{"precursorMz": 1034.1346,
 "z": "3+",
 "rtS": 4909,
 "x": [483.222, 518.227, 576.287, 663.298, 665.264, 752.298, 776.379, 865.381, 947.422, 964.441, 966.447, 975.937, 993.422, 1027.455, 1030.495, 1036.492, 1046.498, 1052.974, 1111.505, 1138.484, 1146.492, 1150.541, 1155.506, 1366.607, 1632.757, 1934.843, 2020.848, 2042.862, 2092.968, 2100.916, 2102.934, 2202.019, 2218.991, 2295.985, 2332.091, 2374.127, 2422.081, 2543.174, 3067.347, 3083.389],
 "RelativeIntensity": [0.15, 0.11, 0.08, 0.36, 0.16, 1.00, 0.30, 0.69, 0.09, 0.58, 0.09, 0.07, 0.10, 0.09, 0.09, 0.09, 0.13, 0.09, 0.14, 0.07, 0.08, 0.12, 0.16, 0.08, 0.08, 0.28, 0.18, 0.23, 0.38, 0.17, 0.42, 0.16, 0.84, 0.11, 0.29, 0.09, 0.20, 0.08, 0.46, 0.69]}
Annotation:
518.23  y4+
665.26  y5+ +M[+15.9949]
752.30  y6+ +S
865.38  y7+ +L
964.44  y8+ +V
1150.54  y10+ +SV
1366.61  y12+ +DT
975.94  b17++
947.42  y8-NH3+
1046.50  y9-NH3+
2543.17  y23-NH3+
2020.85  b18-NH3+
2218.99  b20-NH3+
2332.09  b21-NH3+
Interpretation: MFFDAELSQMQT[-18.0106]HVSDTSVVLSM[+15.9949]DNNR
Chance of being right: 0.10
Other possibilities: MFFD[-18.0106]AELSQMQTHVSDTSVVLSM[+15.9949]DNNR 0.10; MFFDAELS[-18.0106]QMQTHVSDTSVVLSM[+15.9949]DNNR 0.05; MFFDAELSQMQTHVS[-18.0106]DTSVVLSM[+15.9949]DNNR 0.05
Localization is not certain.
Observed mass: 3099.382 Da

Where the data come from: The analysed material came from Homo sapiens. Recorded for this sample: material: esophageal biopsy. Protease for the digest: trypsin. MS/MS acquired on timsTOF Pro 2.